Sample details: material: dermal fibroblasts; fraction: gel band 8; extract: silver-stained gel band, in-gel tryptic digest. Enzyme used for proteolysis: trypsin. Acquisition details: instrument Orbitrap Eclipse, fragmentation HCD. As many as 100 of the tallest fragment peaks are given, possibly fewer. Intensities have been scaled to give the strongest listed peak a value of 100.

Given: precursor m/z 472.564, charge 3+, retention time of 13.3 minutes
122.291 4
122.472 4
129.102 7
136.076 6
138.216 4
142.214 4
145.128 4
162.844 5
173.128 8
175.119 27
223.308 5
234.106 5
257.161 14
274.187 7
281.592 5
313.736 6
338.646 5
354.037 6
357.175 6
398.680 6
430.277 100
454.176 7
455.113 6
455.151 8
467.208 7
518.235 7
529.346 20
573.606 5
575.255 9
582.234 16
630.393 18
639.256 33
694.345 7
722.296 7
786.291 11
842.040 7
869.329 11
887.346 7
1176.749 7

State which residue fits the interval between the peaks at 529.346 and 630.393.
For a gap of 101.047, the match is threonine (T), with residue mass 101.048.

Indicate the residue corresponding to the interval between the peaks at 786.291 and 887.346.
Gap: 101.055 | Match: threonine (T) | Residue mass: 101.048

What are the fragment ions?
136.08 = imm(Y) | 175.12 = y1 | 234.11 = b3^2 | 257.16 = y2-NH3 | 274.19 = y2 | 430.28 = y4 | 467.21 = b3 | 518.24 = b4-CH4SO | 529.35 = y5 | 575.26 = b5-CH4SO | 582.23 = b4 | 630.39 = y6 | 639.26 = b5 | 722.30 = b6-CH4SO | 786.29 = b6 | 869.33 = b7-H2O | 887.35 = b7

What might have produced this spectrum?
RYM(ox)DGM(ox)TVGVVR (confidence 0.99)

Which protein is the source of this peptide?
Fibulin-1 (FBLN1, P23142), residues 650 to 661.

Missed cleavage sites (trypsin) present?
Total missed: 1 (after R1).

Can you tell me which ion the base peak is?
The peak at m/z 430.277 comes from y4, that is, the last 4 residues (GVVR), charge 1+.

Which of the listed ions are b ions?
b3, b4, b5, b6 and b7.